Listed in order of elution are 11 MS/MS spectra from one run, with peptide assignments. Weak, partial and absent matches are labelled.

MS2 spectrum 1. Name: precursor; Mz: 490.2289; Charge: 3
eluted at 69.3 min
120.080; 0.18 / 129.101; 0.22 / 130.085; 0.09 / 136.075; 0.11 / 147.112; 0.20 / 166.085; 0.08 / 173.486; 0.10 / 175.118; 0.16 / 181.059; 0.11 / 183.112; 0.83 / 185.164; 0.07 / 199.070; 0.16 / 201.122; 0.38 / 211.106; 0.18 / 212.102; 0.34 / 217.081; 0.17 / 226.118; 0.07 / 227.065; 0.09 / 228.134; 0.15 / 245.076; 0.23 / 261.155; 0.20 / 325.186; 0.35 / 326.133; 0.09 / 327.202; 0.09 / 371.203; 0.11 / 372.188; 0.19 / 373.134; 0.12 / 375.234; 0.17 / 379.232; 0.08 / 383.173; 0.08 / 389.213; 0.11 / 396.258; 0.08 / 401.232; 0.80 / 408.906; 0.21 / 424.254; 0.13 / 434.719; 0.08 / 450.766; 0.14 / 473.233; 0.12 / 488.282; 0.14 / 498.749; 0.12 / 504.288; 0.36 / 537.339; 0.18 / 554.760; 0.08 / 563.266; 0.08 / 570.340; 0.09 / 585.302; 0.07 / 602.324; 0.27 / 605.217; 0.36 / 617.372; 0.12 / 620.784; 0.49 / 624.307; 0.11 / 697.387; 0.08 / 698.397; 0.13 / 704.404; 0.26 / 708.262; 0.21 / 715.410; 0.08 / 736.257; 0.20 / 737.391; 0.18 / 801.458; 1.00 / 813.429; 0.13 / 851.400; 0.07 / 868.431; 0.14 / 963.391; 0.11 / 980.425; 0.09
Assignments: nothing assigned
Interpretation: none found

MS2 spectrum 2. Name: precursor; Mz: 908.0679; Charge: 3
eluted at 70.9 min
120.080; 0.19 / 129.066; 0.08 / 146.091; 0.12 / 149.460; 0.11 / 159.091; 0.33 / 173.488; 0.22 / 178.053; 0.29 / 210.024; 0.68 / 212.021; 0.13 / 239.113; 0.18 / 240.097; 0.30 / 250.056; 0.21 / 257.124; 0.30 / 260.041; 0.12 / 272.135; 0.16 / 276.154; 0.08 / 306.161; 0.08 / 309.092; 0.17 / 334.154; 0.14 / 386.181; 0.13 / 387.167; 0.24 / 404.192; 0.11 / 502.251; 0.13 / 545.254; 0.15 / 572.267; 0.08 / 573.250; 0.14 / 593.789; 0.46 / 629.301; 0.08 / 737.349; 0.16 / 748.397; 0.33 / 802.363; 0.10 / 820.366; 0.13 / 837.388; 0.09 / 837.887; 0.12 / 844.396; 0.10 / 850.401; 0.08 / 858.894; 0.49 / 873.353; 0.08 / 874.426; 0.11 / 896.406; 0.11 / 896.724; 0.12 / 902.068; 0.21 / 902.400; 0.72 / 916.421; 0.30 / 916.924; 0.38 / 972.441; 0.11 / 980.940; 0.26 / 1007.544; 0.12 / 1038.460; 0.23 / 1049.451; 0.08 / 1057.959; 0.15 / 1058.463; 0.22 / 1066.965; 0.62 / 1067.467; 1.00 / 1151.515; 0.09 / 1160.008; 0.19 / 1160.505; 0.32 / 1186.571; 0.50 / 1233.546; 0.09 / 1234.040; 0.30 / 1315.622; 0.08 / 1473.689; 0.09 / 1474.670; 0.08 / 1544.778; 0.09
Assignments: {"y2": 276.154, "y4": 502.251, "y7": 874.426, "y9++": 545.254, "y10": 1186.571, "y10++": 593.789, "y11": 1315.622, "y13": 1473.689, "y13++": 737.349, "y15++": 837.388, "y17++": 916.421, "y18++": 980.940, "y19++": 1038.460, "y20++": 1066.965, "y21++": 1160.008, "y22++": 1233.546, "b2": 257.124, "b3": 404.192, "b9": 1049.451, "y18-NH3++": 972.441, "y20-H2O++": 1057.959, "y20-NH3++": 1058.463, "b2-H2O": 239.113, "b2-NH3": 240.097, "b3-H2O": 386.181, "b3-NH3": 387.167, "b4-H2O": 572.267, "b4-NH3": 573.250, "b7-H2O": 873.353, "prec-H2O+++": 902.068, "prec-NH3+++": 902.400, "FW-CO internal": 306.161, "FW internal": 334.154, "immonium F": 120.080, "immonium W": 159.091, "y15++ isotope": 837.887, "y17++ isotope": 916.924, "y20++ isotope": 1067.467, "y21++ isotope": 1160.505}
Interpretation: QQFWGN[+0.9840]EGTAEGTEPSQSERPEEK (secure)
Formula: C114H168N32O46
Protein's organism: Mus musculus

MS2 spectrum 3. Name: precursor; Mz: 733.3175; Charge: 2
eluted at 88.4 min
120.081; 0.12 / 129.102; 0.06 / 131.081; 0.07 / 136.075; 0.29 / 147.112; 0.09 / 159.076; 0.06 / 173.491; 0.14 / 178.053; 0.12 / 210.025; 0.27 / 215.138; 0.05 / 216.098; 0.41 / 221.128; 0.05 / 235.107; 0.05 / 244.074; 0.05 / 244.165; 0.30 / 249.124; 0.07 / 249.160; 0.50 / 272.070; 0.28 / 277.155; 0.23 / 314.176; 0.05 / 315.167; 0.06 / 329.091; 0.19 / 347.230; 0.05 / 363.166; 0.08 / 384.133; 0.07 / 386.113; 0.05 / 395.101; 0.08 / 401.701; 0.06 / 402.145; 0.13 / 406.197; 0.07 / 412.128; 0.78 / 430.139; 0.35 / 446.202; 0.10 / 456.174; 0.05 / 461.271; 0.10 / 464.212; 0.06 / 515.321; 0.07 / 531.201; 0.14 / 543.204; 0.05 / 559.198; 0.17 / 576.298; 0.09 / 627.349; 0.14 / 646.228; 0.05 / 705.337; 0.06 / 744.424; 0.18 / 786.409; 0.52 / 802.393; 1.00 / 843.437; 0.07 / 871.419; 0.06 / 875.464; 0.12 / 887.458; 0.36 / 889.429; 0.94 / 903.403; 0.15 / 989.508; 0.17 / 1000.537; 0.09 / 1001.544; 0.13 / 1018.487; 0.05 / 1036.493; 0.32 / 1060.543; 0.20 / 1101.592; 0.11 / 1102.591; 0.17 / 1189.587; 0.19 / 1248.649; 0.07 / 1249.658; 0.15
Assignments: {"y1": 147.112, "y3": 347.230, "y4": 461.271, "y5": 576.298, "y6": 705.337, "y7": 802.393, "y7++": 401.701, "y8": 889.429, "y9": 1036.493, "b2": 272.070, "b3": 329.091, "b4": 430.139, "y1-H2O": 129.102, "y8-H2O": 871.419, "y9-H2O": 1018.487, "b4-H2O": 412.128, "b5-H2O": 559.198, "b6-H2O": 646.228, "a2": 244.074, "a4": 402.145, "GT-CO internal": 131.081, "GT internal": 159.076, "TF-CO internal": 221.128, "FS internal": 235.107, "TF internal": 249.124, "NSI internal": 315.167, "PEDN internal": 456.174, "PEDNS internal": 543.204, "immonium F": 120.081}
Interpretation: C[+57.0215]Q[-17.0265]GTFSPEDNSIK (favoured)

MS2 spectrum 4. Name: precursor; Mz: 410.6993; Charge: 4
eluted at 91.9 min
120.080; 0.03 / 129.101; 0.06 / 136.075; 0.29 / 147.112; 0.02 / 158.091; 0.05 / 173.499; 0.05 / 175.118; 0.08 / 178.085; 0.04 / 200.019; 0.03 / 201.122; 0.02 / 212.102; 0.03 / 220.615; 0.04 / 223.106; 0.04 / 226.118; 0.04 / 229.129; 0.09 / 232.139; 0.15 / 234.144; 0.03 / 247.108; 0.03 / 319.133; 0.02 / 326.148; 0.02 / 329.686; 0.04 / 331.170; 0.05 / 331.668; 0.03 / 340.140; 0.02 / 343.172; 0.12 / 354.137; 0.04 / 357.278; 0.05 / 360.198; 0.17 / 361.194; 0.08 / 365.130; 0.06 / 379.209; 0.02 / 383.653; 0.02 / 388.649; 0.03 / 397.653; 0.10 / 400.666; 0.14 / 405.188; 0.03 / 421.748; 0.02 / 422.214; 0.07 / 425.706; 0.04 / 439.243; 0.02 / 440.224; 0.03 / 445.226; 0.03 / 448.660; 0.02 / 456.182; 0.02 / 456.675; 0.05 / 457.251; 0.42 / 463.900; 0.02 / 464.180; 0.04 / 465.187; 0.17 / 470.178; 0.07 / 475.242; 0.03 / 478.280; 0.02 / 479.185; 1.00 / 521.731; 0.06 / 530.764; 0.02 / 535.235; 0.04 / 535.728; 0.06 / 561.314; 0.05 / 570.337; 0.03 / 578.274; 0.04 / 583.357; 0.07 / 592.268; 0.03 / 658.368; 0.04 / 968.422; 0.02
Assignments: {"y1": 175.118, "y2": 232.139, "y3": 360.198, "y4": 457.251, "y4++": 229.129, "y5": 570.337, "y7++": 425.706, "y8++": 475.242, "y1-NH3": 158.091, "y3-NH3": 343.172, "y4-H2O": 439.243, "y4-NH3": 440.224, "y4-NH3++": 220.615, "a2": 223.106, "immonium Y": 136.075}
Interpretation: YSPNTQVEILPQGR + a calcium ion in place of two protons (+37.947 Da) (site open) (probable)
Protein's organism: Mus musculus

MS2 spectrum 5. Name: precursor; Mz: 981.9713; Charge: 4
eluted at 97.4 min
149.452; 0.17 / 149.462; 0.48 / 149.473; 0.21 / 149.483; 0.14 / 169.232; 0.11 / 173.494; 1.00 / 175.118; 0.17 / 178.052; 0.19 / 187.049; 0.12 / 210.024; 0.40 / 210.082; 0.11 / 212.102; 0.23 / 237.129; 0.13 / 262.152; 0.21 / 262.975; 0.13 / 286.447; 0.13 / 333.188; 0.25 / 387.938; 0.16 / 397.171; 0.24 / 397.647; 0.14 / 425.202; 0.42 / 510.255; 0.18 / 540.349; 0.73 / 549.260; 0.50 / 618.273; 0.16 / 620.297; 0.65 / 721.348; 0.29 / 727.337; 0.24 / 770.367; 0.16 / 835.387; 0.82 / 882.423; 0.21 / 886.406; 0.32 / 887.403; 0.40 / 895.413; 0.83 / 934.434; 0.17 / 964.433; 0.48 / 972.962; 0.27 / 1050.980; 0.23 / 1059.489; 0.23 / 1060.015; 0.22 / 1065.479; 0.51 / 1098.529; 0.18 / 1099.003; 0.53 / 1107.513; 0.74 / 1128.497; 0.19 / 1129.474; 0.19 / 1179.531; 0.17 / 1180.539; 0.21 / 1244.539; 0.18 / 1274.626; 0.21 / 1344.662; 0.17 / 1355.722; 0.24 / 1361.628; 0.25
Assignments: {"y1": 175.118, "y2": 262.152, "y3": 333.188, "y5": 549.260, "y6": 620.297, "y7": 721.348, "y8": 835.387, "y9": 964.433, "y10": 1065.479, "y11": 1179.531, "y17++": 895.413, "y21++": 1107.513, "b5": 540.349, "b14": 1355.722, "y17-H2O++": 886.406, "y21-NH3++": 1099.003, "b22-NH3++": 1060.015, "PPSD internal": 397.171, "PPTE internal": 425.202, "PPSDL internal": 510.255, "y11 isotope": 1180.539}
Interpretation: KLNLAPAASTTSEASGPN[+0.9840]PPTEPPSDLTNTENTASEASR (favoured); alternatively KLNLAPAASTTSEASGPNPPTEPPSDLTNTENTASEASR picked at isotope +1 (outside chance)
Protein's organism: Mus musculus

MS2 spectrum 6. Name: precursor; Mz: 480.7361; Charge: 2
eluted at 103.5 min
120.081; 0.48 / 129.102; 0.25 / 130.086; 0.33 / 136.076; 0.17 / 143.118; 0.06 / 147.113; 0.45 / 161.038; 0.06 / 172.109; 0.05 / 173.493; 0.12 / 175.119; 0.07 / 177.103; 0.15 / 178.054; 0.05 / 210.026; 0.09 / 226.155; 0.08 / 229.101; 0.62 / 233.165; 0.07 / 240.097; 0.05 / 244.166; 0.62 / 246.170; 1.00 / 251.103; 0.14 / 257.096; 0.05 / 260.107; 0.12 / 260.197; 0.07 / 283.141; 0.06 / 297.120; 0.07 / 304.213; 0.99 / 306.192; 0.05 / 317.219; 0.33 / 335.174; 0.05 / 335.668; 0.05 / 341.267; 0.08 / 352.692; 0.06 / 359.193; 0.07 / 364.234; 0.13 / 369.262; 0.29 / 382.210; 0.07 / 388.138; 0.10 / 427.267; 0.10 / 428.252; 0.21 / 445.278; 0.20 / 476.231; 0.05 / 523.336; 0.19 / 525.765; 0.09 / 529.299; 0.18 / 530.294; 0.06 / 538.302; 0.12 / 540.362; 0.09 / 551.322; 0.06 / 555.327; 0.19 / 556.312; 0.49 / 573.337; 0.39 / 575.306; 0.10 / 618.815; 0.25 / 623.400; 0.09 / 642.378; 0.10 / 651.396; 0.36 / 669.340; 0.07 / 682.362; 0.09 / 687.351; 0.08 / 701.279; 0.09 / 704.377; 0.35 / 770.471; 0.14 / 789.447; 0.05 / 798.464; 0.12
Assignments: nothing assigned
Interpretation: no reliable match

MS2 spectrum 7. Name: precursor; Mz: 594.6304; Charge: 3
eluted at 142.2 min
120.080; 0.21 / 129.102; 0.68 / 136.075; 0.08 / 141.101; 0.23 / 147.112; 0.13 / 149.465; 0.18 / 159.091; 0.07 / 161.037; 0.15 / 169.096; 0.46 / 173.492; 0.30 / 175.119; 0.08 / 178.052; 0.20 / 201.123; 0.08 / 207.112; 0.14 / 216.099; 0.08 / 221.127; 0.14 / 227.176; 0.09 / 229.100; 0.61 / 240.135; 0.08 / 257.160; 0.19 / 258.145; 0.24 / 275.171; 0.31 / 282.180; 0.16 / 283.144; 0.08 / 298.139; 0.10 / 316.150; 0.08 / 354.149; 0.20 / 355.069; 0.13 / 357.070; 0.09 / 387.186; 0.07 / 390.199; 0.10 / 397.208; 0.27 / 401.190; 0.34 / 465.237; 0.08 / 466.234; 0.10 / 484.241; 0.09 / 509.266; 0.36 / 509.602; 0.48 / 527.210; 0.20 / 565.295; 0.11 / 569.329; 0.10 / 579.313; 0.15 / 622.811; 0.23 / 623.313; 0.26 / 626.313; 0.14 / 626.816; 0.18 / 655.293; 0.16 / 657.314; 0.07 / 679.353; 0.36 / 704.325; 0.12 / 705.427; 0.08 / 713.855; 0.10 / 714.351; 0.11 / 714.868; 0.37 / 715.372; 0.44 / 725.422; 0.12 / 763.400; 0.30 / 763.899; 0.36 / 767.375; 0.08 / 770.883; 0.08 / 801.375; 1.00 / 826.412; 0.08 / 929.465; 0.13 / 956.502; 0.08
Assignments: {"y1": 147.112, "y2": 275.171, "y3": 390.199, "y6": 704.325, "y7": 801.375, "y7++": 401.190, "y8": 929.465, "y8++": 465.237, "y10++": 565.295, "y11++": 622.811, "y12++": 679.353, "y13++": 714.868, "y14++": 763.400, "y14+++": 509.266, "b3": 354.149, "y1-H2O": 129.102, "y2-H2O": 257.160, "y2-NH3": 258.145, "b12-H2O++": 623.313, "a2": 229.100, "IPA internal": 282.180, "LDS-H2O internal": 298.139, "LDS internal": 316.150, "ALDS internal": 387.186, "PALD internal": 397.208, "PALDS internal": 484.241, "PANED internal": 527.210, "y14+++ isotope": 509.602, "y13++ isotope": 715.372, "y14++ isotope": 763.899}
Interpretation: C[+39.9949]IPALDSLKPANEDQK (favoured)

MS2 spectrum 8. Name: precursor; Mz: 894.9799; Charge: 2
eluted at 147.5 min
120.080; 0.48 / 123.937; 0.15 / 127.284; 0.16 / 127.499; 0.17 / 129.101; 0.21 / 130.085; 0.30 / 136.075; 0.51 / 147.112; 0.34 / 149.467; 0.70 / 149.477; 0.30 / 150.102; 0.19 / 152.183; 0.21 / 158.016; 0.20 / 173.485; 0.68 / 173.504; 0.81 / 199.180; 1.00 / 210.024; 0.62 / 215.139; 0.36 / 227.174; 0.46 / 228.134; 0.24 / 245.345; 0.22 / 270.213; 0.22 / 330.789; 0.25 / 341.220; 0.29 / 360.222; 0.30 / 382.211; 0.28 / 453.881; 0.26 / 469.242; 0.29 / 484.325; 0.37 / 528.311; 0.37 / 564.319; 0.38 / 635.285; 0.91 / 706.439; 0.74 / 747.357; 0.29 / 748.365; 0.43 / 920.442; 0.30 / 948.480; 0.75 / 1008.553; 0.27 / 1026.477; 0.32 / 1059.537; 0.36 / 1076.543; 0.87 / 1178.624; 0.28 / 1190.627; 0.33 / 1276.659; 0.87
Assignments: {"y1": 147.112, "y3": 360.222, "y5": 635.285, "y6": 748.365, "y8": 948.480, "y9": 1076.543, "y11": 1276.659, "b2": 227.174, "b3": 341.220, "y1-H2O": 129.101, "y1-NH3": 130.085, "a2": 199.180}
Interpretation: IINTASIQSLIC[+57.0215]N[+0.9840]NVK (probable)
Formula: C76H133N21O26S
Protein's organism: Mus musculus

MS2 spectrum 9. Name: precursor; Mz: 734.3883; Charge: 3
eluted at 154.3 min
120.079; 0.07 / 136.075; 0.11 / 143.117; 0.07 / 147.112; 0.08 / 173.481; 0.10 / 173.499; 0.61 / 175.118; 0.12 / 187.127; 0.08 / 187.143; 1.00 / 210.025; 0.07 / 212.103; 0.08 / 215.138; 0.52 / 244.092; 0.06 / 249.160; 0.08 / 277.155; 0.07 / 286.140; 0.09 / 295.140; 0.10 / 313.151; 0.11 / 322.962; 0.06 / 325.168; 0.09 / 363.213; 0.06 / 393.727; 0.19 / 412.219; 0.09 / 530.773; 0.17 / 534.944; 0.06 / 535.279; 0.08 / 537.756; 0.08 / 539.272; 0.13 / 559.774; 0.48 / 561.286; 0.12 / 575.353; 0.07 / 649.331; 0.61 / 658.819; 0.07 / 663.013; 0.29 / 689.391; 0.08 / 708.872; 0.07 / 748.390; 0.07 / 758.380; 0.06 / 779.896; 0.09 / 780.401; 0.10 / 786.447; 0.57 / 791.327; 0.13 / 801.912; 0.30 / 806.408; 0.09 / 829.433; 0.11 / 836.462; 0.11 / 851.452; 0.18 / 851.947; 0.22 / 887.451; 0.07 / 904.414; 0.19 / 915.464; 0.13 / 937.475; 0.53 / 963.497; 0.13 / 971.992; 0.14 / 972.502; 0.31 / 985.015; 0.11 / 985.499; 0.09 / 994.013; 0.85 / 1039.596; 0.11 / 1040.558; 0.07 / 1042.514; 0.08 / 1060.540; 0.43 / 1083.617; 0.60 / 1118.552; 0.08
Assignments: {"y1": 175.118, "y5": 575.353, "y6": 689.391, "y7": 786.447, "y7++": 393.727, "y10": 1083.617, "y15++": 801.912, "y16++": 851.452, "y18++": 937.475, "y19++": 994.013, "y19+++": 663.013, "b2": 215.138, "b11": 1118.552, "y19-H2O++": 985.015, "y19-NH3++": 985.499, "a2": 187.143, "PN internal": 212.103, "LGD internal": 286.140, "TVPN internal": 412.219, "y16++ isotope": 851.947}
Interpretation: TLLGDVPVVADPTVPNVTVTR and a calcium ion in place of two protons (+37.947 Da), position not fixed by the fragments (uncertain)

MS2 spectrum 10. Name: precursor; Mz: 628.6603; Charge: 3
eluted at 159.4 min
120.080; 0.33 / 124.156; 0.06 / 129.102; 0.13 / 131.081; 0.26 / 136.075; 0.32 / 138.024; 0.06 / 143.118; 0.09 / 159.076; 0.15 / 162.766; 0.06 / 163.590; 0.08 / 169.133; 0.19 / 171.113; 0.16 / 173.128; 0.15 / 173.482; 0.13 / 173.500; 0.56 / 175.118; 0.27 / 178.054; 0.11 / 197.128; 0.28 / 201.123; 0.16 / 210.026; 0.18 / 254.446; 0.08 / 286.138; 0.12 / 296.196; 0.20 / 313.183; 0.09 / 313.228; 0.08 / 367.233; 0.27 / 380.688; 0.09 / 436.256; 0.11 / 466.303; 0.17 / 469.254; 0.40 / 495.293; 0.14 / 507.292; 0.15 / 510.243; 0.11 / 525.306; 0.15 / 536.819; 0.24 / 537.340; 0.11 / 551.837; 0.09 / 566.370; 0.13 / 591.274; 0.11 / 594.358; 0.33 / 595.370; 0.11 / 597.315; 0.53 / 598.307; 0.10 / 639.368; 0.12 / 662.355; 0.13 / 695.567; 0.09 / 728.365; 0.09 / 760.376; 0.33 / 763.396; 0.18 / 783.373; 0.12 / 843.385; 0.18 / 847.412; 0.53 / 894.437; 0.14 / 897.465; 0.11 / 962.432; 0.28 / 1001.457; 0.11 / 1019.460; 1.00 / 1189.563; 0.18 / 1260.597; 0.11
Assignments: {"y1": 175.118, "y3": 469.254, "y4": 597.315, "y5": 760.376, "y5++": 380.688, "y6": 847.412, "y7": 962.432, "y8": 1019.460, "y10": 1189.563, "y11": 1260.597, "b2": 159.076, "b6": 525.306, "y8-H2O": 1001.457, "b5-H2O": 436.256, "b6-H2O": 507.292, "a2": 131.081, "VA-CO internal": 143.118, "PV-CO internal": 169.133, "VA internal": 171.113, "PV internal": 197.128, "LGD internal": 286.138, "PVV internal": 296.196, "APVV internal": 367.233, "PVVAV internal": 466.303, "PVVAVA internal": 537.340, "immonium F": 120.080, "immonium Y": 136.075}
Interpretation: SAPVVAVAGLGDSYQFFR (secure)
Formula: C87H130N22O25
Protein's organism: Mus musculus

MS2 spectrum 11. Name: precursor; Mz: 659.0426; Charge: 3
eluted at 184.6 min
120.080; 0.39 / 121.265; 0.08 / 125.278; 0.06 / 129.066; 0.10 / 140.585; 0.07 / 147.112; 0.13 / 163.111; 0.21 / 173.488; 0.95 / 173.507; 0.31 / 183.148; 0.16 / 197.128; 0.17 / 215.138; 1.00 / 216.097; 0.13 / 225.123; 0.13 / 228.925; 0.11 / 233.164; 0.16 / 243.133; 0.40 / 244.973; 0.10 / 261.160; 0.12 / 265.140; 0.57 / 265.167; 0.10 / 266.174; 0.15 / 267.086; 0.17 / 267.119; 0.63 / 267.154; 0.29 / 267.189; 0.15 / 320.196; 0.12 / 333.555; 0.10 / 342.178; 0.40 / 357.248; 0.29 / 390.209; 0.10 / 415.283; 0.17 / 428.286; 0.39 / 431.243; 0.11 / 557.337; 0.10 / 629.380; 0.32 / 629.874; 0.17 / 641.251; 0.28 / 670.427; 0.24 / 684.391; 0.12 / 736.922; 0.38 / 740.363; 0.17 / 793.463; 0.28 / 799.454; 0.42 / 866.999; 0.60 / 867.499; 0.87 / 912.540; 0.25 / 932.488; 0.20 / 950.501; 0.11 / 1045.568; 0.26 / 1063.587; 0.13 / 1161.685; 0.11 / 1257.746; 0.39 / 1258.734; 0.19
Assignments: nothing assigned
Interpretation: no confident match

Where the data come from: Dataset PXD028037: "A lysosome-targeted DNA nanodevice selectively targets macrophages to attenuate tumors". The sample derives from Mus musculus. Cells lysed in 4% sodium deoxycholate, reduced with DTT, alkylated with iodoacetamide, trypsin digested overnight, SDC removed by TFA precipitation, desalted on Oasis HLB µElution plate; LC-MS/MS on Orbitrap Fusion Lumos. The sample was digested using trypsin. Peptides were fragmented with HCD and the spectra were recorded on Orbitrap Fusion Lumos.